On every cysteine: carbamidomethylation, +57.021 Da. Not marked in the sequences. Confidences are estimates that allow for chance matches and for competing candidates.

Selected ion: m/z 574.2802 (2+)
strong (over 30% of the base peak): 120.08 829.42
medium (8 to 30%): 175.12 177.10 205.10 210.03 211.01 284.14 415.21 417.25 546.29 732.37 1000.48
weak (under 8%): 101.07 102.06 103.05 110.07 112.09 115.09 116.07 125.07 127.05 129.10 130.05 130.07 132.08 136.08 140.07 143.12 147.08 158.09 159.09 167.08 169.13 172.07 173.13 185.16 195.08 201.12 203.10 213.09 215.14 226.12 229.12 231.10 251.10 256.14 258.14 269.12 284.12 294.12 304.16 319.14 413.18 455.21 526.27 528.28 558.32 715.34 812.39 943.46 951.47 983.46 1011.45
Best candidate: FGNPWELER
Assignment confidence: 0.99
Alternative assignments: none
Mods: none
Molecular formula: C53H74N14O15
Theoretical neutral mass: 1146.5458 Da
Matched intensity: 73%
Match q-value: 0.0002
Explained peaks: Imm-E = 102.06, Imm-R-NH3 = 112.09, Imm-F = 120.08, y1-NH3 = 158.09, Imm-W = 159.09, int(GN) = 172.07, y1 = 175.12, a2 = 177.10, b2 = 205.10, int(PW-CO) = 256.14, int(GNP) = 269.12, int(PW) = 284.14, y2 = 304.16, b3 = 319.14, int(PWE) = 413.18, y6++ = 415.21, y3 = 417.25, int(GNPW) = 455.21, int(PWEL) = 526.27, y4-H2O = 528.28, y4 = 546.29, y5-NH3 = 715.34, y5 = 732.37, y6-NH3 = 812.39, y6 = 829.42, y7 = 943.46, y8-NH3 = 983.46, y8 = 1000.48

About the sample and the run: The sample was taken from Synechococcus elongatus PCC 7942 = FACHB-805. Isolated thylakoid membranes digested in-solution with trypsin (Rapigest, ammonium bicarbonate), C18 StageTip desalting; nanoLC-MS/MS on a Q Exactive in data-dependent top-10 mode; label-free quantification in Progenesis QI. Sample conditions: strain: PCC 7942; material: isolated thylakoid membranes; genotype: wild type; medium: BG11; treatment: growth light (40 µmol photons m-2 s-1); time: 14 days. Protein cleavage by trypsin. Mass spectrometer: Q Exactive.